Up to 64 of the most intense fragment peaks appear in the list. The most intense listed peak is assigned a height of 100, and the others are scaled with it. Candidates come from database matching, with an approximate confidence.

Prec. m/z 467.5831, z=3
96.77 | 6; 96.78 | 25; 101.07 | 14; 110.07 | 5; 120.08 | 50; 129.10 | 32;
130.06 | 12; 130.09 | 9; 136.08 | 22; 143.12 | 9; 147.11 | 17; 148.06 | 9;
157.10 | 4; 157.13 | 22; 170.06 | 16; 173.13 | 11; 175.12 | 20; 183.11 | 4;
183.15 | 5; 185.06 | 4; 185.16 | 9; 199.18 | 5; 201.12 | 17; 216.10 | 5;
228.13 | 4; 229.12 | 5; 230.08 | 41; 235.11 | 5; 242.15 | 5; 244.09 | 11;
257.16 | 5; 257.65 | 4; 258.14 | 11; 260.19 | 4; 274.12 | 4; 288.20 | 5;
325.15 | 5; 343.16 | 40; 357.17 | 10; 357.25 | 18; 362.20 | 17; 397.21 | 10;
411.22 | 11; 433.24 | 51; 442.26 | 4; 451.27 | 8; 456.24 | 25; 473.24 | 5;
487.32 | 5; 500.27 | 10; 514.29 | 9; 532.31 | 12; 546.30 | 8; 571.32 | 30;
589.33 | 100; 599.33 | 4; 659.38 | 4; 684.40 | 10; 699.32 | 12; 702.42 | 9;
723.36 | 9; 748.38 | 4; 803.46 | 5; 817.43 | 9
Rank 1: DNLLQDIGVASQK (confidence 0.99)
PTMs: none | Chemical formula: C59H101N17O22 | Intensity explained: 58% | Cleavages seen: 9 of 12 | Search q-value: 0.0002
Labelled peaks: 589.33 [y6+], 433.24 [y4+], 230.08 [b2+], 343.16 [b3+], 129.10 [y1-H2O+], 571.32 [y6-H2O+], 456.24 [b4+], 147.11 [y1+], 362.20 [y3+], 201.12 [int DI-CO], 101.07 [imm(Q)], 532.31 [y5+], 699.32 [b6+], 258.14 [y2-NH3+], 244.09 [int QD], 684.40 [y7-H2O+], 357.17 [int LQD], 130.09 [y1-NH3+], 514.29 [y5-H2O+], 702.42 [y7+], 257.16 [y2-H2O+], 242.15 [int LQ], 229.12 [int DI], 216.10 [int SQ], 325.15 [b3-H2O+], 157.10 [int GV], 257.65 [y5-H2O++], 228.13 [int NL]

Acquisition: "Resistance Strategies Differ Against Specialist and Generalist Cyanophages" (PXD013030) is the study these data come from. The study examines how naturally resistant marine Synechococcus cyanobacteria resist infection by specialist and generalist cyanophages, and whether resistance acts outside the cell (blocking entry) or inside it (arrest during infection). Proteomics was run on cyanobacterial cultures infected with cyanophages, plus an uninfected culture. Sample details: organism: Synechococcus; treatment: cyanophage infection. The proteins had been digested by trypsin. These are HCD spectra acquired on Q Exactive.